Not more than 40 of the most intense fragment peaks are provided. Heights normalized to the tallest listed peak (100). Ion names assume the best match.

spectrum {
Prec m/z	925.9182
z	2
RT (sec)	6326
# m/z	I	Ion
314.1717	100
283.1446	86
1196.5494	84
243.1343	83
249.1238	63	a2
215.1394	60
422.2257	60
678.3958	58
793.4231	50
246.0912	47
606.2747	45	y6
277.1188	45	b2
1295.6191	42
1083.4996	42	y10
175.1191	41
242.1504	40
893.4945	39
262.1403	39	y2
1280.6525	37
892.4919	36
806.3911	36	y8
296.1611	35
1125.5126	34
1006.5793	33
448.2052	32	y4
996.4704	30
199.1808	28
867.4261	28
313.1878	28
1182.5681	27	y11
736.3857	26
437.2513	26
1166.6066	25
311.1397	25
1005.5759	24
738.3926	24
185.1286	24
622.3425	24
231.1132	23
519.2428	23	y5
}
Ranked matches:
* EFMNFVNYSLSAADDK	99%
Precursor mass error: +1.4 ppm
Cleavages seen: 8 of 15
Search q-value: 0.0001
From protein: MORN repeat protein (HMPREF0397_2085, D5RFV0)
Neutral mass: 1849.822 Da
Order not shown by the fragments: E1-F2, M3-F5, N7-Y8, S9-L10, A13-D14, D15-K16
Probably co-isolated: ELALQVAEEMNSLSTSK (2+, m/z 925.47): b2 243.13, b3 314.17, y4 422.23, y6 622.34, y7 736.39, y8 867.43, y9 996.47, y10 1125.51, y11 1196.55, y12 1295.62

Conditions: Taxon: Fusobacterium nucleatum subsp. nucleatum ATCC 23726. Enzyme used for proteolysis: trypsin. Peptides were fragmented with HCD and the spectra were recorded on Orbitrap Fusion.